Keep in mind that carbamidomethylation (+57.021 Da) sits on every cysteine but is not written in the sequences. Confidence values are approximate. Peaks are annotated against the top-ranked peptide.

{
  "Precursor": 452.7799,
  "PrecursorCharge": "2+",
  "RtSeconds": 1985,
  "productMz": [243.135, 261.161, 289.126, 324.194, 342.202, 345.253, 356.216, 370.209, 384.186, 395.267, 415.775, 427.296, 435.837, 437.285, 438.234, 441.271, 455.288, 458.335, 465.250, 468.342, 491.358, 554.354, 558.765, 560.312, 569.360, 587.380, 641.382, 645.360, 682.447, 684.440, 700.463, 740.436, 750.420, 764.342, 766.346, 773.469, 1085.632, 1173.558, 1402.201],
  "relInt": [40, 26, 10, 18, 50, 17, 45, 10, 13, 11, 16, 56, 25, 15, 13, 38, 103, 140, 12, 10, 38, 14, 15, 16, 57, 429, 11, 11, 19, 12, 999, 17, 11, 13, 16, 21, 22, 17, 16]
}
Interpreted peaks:
* 243.135 = internal LE
* 261.161 = internal FL
* 324.194 = internal ELV-H2O
* 342.202 = internal ELV
* 345.253 = y3
* 441.271 = internal ELVV
* 455.288 = internal LELV
* 458.335 = y4
* 560.312 = b5
* 569.360 = y5-H2O
* 587.380 = y5
* 682.447 = y6-H2O
* 700.463 = y6
* 740.436 = b7-H2O
Interpretation: GFLELVVK (prob. 99%)
Formula: C44H73N9O11 | Calculated monoisotopic mass: 903.5430 Da | Precursor error: +2.5 ppm | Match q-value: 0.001 | Measured neutral mass: 903.545 Da | Residues whose order the peaks leave open: G1-F2, V6-K8

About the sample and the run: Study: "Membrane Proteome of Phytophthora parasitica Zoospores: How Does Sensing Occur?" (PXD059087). The material is from Phytophthora nicotianae. The protease used was trypsin. Acquired on timsTOF Pro.